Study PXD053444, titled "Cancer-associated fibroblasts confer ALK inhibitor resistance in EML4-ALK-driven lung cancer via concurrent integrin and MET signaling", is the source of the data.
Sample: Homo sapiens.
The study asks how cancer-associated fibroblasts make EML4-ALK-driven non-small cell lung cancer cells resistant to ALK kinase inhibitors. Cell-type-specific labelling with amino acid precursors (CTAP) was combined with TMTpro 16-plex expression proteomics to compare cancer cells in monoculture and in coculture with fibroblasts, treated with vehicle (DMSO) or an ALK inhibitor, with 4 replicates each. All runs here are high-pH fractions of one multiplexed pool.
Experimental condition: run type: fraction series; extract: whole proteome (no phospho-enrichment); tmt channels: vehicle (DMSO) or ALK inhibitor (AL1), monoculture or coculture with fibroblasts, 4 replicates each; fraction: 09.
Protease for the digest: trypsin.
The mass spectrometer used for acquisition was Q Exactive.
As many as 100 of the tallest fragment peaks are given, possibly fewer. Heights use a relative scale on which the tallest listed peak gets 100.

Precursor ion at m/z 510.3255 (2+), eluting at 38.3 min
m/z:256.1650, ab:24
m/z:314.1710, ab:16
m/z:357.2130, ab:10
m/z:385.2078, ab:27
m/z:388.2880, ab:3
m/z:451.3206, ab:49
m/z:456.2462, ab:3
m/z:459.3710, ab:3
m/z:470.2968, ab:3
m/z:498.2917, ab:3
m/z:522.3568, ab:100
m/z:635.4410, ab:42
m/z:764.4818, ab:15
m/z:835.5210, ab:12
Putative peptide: ALAEIAK[TMTpro] [uncertain, 50%] or ALAELAK[TMTpro] [uncertain, 50%]
The I/L forms fit the peaks equally well.
Annotated peaks for the first candidate: 522.3568 -> y2+, 451.3206 -> y1+, 635.4410 -> y3+, 385.2078 -> b4+, 256.1650 -> b3+, 314.1710 -> internal-LAE, 764.4818 -> y4+, 835.5210 -> y5+, 357.2130 -> a4+, 470.2968 -> a5+, 498.2917 -> b5+